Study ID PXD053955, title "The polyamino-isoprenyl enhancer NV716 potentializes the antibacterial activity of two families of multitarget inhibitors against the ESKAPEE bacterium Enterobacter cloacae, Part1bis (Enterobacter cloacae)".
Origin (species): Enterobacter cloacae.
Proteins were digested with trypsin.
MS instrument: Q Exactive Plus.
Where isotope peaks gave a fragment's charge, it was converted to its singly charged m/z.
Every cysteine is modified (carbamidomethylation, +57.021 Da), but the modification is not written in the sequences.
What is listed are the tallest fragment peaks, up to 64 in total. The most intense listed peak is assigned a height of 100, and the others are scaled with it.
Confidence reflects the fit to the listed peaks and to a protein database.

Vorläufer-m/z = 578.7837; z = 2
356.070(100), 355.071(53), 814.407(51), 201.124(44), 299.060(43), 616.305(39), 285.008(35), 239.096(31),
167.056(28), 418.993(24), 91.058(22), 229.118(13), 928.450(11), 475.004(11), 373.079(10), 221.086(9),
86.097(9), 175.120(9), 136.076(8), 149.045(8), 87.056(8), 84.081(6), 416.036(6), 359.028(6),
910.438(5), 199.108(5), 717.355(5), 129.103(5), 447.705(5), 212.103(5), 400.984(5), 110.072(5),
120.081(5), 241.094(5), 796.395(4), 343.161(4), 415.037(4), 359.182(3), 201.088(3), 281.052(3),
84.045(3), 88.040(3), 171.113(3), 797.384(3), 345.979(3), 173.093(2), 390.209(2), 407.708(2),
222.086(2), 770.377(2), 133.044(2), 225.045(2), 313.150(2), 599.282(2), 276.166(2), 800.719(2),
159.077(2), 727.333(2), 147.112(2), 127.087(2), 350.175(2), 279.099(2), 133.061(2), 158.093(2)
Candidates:
1. DINPTPENTR, 99%
PTMs: none
Calculated monoisotopic mass: 1155.5520 Da
Bond coverage: 7 of 9
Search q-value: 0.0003
Measured neutral mass: 1155.553 Da
Fragment ions: imm(E-H2O) (84.05) | imm(L/I) (86.10) | imm(N) (87.06) | a1 (88.04) | y1-NH3 (158.09) | y1 (175.12) | a2 (201.12) | b2 (229.12) | y2 (276.17) | internal NPT (313.15) | b3 (343.16) | y6-H2O++ (350.18) | y6++ (359.18) | y3 (390.21) | y7++ (407.71) | y5-NH3 (599.28) | y5 (616.31) | y6 (717.36) | y7-H2O (796.40) | y7-NH3 (797.38) | y7 (814.41) | y8-H2O (910.44) | y8 (928.45)